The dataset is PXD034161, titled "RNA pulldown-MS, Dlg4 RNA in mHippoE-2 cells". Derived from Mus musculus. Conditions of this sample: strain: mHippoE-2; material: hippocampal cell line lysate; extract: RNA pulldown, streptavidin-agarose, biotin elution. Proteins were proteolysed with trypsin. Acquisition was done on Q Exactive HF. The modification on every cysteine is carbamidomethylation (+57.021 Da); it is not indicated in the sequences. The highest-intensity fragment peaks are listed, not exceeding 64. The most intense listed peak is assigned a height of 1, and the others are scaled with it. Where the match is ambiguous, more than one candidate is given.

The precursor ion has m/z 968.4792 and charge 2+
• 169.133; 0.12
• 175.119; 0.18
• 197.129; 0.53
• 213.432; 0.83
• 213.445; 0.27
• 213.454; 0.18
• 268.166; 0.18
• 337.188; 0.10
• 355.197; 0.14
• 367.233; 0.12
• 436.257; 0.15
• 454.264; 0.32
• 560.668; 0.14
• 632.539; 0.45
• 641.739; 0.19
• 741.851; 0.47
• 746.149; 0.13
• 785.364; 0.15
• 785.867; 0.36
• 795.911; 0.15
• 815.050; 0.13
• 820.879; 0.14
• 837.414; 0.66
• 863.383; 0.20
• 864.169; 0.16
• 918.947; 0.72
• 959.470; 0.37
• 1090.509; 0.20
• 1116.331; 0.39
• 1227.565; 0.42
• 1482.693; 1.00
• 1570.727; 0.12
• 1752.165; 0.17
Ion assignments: 175.119 y1 +R, 863.383 y9, 1090.509 y11 +NI, 1227.565 y12 +H, 1482.693 y15 +PSA, 741.851 y15 2+, 785.364 y16 2+ +S, 820.879 y17 2+ +A, 918.947 y19 2+ +PV, 197.129 b2 +VP, 367.233 b4 +VA, 454.264 b5 +S, 436.257 b5-H2O, 169.133 a2, 959.470 p-H2O 2+, 268.166 internal-PVA, 355.197 internal-PVAS
Ranked matches:
* VPVASPSAHNISSSSGAPDR - 90%
Modified residues: none
Elemental formula: C80H130N26O30
Precursor error: -0.4 ppm
Share of listed intensity explained: 55%
Bond coverage: 9 of 19
Protein match: Serine/threonine-protein kinase MARK2 (Mark2, Q05512)
Protein's organism: Mus musculus
Precursor neutral mass: 1934.944 Da
Stretches of unproven order: P6-A8, N10-I11, S12-D19